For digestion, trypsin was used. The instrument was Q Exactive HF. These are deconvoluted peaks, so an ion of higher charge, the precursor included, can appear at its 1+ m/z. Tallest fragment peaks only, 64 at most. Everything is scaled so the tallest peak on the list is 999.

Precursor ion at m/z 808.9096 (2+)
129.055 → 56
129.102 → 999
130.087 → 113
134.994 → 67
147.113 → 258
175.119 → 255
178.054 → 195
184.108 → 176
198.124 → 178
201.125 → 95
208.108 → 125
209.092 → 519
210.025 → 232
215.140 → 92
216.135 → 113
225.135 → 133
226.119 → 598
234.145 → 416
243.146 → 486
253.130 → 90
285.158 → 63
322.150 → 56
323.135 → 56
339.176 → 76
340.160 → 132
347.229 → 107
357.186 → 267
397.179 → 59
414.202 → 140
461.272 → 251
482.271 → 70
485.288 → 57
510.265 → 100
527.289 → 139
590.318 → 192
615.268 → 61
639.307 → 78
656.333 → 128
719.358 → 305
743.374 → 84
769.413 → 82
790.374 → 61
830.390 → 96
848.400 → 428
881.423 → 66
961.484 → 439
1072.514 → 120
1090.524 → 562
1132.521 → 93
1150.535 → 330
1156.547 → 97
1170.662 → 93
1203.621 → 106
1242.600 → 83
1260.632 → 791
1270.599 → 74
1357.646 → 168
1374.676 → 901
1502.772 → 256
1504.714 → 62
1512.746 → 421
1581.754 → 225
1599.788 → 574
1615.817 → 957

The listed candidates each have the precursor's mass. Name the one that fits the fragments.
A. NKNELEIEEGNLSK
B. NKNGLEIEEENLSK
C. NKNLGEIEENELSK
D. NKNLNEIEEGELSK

B, peptide NKNGLEIEEENLSK. How many b and y ions does each candidate match? 11 for A, 20 for B, 17 for C and 9 for D.

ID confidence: very high, 99%
Fragment matches: y1 +K (147.11), y2 +S (234.15), y3 +L (347.23), y4 +N (461.27), y5 +E (590.32), y6 +E (719.36), y7 +E (848.40), y8 +I (961.48), y9 +E (1090.52), y10 +L (1203.62), y11 +G (1260.63), y12 +N (1374.68), y13 +K (1502.77), b2 +NK (243.15), b3 +N (357.19), b5 +GL (527.29), b6 +E (656.33), b7 +I (769.41), b10 +EEE (1156.55), b11 +N (1270.60), y1-H2O (129.10), y1-NH3 (130.09), y2-H2O (216.14), y7-H2O (830.39), y9-H2O (1072.51), y12-NH3 (1357.65), y13-NH3++ (743.37), b2-H2O (225.14), b2-NH3 (226.12), b3-H2O (339.18), b3-NH3 (340.16), b4-NH3 (397.18), b5-NH3 (510.27), b6-NH3 (639.31), a11 (1242.60), int(LS) (201.13), int(NGL) (285.16)